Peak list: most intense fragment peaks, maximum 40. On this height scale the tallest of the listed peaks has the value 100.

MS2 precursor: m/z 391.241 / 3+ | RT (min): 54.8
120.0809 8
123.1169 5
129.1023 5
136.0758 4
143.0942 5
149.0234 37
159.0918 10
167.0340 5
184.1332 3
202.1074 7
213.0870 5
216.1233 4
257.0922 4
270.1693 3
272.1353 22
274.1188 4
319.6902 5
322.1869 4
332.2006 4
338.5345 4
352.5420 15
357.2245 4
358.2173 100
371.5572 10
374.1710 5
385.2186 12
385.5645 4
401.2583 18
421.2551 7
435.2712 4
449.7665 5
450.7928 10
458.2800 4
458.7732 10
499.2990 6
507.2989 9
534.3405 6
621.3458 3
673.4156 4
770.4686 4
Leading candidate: RDLPRIFRV, confident, 99%
Calculated monoisotopic mass: 1170.6986 Da | Share of listed intensity explained: 26% | Bond coverage: 5 of 8 | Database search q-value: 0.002 | From protein: Serine/threonine-protein kinase MRCK gamma (CDC42BPG, Q6DT37) | Taxon: Homo sapiens | Measured neutral mass: 1170.701 Da
Ion assignments: y(3) at 421.2551, y(4) at 534.3405, y(7)^2 at 450.7928, b(2) at 272.1353, b(3) at 385.2186, b(5)^2 at 319.6902, b(7)^2 at 449.7665, y(5)-NH3 at 673.4156, y(6)-NH3 at 770.4686, y(8)-H2O^2 at 499.2990, b(5)-NH3 at 621.3458, a(3) at 357.2245, precursor-NH3^3 at 385.5645, Imm-F at 120.0809

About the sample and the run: Species of origin: Homo sapiens. Sample conditions: extract: HLA-I bound peptides (immunoprecipitation). The experiment did not involve protease digestion of the sample. Fragmentation by HCD; spectra measured on Orbitrap Fusion Lumos.